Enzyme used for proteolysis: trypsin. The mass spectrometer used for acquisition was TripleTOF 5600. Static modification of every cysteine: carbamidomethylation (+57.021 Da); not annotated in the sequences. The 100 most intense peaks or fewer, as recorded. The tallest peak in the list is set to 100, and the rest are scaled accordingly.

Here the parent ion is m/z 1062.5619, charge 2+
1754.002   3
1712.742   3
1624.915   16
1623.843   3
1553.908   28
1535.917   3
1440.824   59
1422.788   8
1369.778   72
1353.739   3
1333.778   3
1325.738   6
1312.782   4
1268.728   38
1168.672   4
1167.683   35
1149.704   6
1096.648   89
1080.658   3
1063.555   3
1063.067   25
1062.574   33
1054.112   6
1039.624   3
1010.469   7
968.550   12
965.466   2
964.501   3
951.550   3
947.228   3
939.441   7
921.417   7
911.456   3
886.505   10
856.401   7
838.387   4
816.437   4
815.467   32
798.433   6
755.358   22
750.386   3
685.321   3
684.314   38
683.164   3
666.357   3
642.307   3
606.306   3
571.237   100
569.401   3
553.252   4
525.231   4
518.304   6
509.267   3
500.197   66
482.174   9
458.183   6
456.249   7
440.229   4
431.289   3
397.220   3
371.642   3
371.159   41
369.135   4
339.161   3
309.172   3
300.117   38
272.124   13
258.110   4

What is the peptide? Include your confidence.
[Acetyl]-AGEAEALATTAPLAPVTSQRK
Assignment confidence: 99%

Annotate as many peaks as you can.
b6 (571.237), y10 (1096.648), y13 (1369.778), b5 (500.197), y14 (1440.824), b4 (371.159), b3 (300.117), b7 (684.314), y12 (1268.728), y11 (1167.683), p 2+ (1062.574), y7 (815.467), y15 (1553.908), p 2+ isotope (1063.067), b8 (755.358), y16 (1624.915), a3 (272.124), y8 (886.505), y14-H2O (1422.788), b9 (856.401), b10-H2O (939.441), b11-H2O (1010.469), y7-NH3 (798.433), y4 (518.304), int. GEA (258.110), b9-H2O (838.387), y15-H2O (1535.917), y17 (1754.002), b7 isotope (685.321)

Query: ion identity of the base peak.
m/z 571.237 is assigned as b6, that is, the first 6 residues (AGEAEA), charge 1+.